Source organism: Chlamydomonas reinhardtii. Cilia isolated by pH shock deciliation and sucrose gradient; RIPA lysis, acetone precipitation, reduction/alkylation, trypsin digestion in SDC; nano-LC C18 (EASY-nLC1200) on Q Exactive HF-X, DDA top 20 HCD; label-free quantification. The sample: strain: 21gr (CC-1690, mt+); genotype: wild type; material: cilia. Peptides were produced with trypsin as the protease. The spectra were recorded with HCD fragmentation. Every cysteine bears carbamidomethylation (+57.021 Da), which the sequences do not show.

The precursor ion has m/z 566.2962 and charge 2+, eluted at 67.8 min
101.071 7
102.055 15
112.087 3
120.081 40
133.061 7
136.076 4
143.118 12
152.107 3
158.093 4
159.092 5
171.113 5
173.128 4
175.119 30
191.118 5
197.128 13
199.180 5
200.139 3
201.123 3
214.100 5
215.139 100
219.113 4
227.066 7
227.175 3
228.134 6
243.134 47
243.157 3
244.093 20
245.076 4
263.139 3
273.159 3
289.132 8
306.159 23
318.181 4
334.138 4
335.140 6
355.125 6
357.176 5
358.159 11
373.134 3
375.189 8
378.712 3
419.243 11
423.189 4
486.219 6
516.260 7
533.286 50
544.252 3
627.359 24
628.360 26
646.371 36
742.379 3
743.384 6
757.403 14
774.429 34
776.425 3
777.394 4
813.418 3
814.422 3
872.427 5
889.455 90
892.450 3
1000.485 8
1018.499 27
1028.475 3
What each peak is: {"175.119": "y1 +R", "306.159": "y2 +M", "419.243": "y3 +I", "533.286": "y4 +N", "646.371": "y5 +I", "774.429": "y6 +Q", "889.455": "y7 +D", "1018.499": "y8 +E", "243.134": "b2 +LE", "358.159": "b3 +D", "486.219": "b4 +Q", "158.093": "y1-NH3", "289.132": "y2-NH3", "516.260": "y4-NH3", "757.403": "y6-NH3", "872.427": "y7-NH3", "1000.485": "y8-H2O", "215.139": "a2", "200.139": "int(IN-CO)", "227.066": "int(ED-H2O)", "228.134": "int(IN)", "244.093": "int(DQ)", "245.076": "int(ED)", "355.125": "int(EDQ-H2O)", "357.176": "int(DQI)", "373.134": "int(EDQ)", "101.071": "Q immonium", "102.055": "E immonium", "112.087": "R-NH3 immonium"}
Top hit: LEDQINIMR
ID confidence: secure
PTMs: none | Molecular formula: C47H82N14O16S | Calculated monoisotopic mass: 1130.5754 Da | Precursor error: +2.2 ppm | Matched intensity: 71% | Cleavages seen: 8 of 8 | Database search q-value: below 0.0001 | Protein: Outer dynein arm protein 1 (ODA1, A8JF70) | Neutral mass: 1130.578 Da